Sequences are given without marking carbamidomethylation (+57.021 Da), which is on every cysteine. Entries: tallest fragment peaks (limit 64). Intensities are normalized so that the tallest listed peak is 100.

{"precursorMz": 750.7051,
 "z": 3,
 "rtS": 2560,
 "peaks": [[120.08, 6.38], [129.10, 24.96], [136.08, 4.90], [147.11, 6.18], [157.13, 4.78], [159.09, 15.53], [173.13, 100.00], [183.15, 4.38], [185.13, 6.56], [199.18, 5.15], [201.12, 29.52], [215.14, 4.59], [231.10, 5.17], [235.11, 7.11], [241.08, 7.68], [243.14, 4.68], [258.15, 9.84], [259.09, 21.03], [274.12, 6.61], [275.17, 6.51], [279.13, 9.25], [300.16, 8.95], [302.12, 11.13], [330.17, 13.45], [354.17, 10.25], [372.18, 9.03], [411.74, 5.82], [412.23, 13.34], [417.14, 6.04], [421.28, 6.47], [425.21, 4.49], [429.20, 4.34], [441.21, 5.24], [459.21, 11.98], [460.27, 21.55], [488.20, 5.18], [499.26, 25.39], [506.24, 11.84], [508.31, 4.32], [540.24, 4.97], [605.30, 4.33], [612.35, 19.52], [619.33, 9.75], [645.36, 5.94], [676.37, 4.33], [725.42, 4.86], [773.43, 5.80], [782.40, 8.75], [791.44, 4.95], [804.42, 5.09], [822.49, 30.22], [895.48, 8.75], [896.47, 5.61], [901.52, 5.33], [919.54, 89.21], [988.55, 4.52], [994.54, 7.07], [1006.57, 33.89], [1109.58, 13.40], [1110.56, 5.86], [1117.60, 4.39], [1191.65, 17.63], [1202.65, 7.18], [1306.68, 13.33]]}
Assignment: SIEELADWDGQSPPIISHQK, probability 0.99
Explained intensity: 77%
Bonds covered: 13 of 19
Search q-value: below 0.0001
Protein match: Dihydropyrimidine dehydrogenase [NADP(+)] (Dpyd, Q8CHR6)
Location: 842-861
Protein's organism: Mus musculus
Neutral mass: 2249.093 Da
Order not fixed by the main ion series: S1-I2, L5-W8, G10-Q11, P14-I15
Explained peaks: 147.11: y1, 275.17: y2, 412.23: y3, 499.26: y4, 612.35: y5, 822.49: y7, 411.74: y7 2+, 919.54: y8, 460.27: y8 2+, 1006.57: y9, 1191.65: y11, 1306.68: y12, 896.47: y16 2+, 201.12: b2, 330.17: b3, 459.21: b4, 129.10: y1-H2O, 258.15: y2-NH3, 901.52: y8-H2O, 988.55: y9-H2O, 1117.60: y10-NH3, 441.21: b4-H2O, 173.13: a2, 157.13: internal LA-CO, 185.13: internal LA, 215.14: internal IE-CO, 231.10: internal EE-CO, 241.08: internal EE-H2O, 243.14: internal IE, 259.09: internal EE, 300.16: internal LAD, 354.17: internal IEE-H2O, 372.18: internal IEE, 417.14: internal DWD, 421.28: internal PPII, 429.20: internal ELAD, 159.09: imm(W)

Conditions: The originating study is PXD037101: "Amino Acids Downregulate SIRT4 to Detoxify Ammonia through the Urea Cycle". Organism of origin: Mus musculus. Enzymatic digestion was performed using trypsin. Instrument: Orbitrap Fusion Lumos, HCD.